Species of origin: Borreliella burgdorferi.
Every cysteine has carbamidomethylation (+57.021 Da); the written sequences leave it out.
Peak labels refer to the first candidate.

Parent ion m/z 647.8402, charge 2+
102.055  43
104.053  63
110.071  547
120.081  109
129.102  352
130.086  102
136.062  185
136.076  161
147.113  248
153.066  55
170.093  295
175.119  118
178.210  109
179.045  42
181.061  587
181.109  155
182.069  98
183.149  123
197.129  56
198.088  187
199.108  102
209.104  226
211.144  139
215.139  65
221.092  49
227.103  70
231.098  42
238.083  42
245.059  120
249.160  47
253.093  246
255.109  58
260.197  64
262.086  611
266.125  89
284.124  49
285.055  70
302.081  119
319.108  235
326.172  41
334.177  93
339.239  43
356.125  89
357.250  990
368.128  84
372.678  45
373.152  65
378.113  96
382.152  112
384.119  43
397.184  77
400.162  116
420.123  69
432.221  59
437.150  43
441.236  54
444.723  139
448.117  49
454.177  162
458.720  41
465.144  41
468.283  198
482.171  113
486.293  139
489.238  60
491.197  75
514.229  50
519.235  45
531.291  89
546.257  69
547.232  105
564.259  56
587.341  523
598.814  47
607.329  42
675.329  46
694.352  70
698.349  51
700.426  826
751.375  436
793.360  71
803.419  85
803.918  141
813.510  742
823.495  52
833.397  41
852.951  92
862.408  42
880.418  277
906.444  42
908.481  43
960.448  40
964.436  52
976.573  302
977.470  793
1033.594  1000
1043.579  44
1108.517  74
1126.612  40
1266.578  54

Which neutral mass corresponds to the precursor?
(m/z − 1.00728) × 2 = 1293.666 Da.

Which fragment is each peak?
102.055 [immonium E] | 104.053 [immonium M] | 129.102 [y1-18] | 130.086 [y1-17] | 136.076 [immonium Y] | 147.113 [y1] | 183.149 [internal PI-28] | 197.129 [internal IT-18] | 198.088 [b2-64] | 199.108 [internal EP-28] | 211.144 [internal PI] | 215.139 [internal IT] | 221.092 [internal GY] | 227.103 [internal EP] | 231.098 [internal TE] | 245.059 [b2-17] | 255.109 [b3-64] | 260.197 [y2] | 262.086 [b2] | 302.081 [b3-17] | 319.108 [b3] | 334.177 [internal GYI] | 339.239 [y3-18] | 357.250 [y3] | 368.128 [internal M(ox)GY] | 441.236 [internal ITEP] | 454.177 [a4] | 465.144 [b4-17] | 468.283 [y4-18] | 482.171 [b4] | 486.293 [y4] | 587.341 [y5] | 700.426 [y6] | 813.510 [y7] | 976.573 [y8] | 1033.594 [y9]

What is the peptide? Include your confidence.
NM(ox)GYIITEPIK, probability 99%

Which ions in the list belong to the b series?
b2, b3 and b4.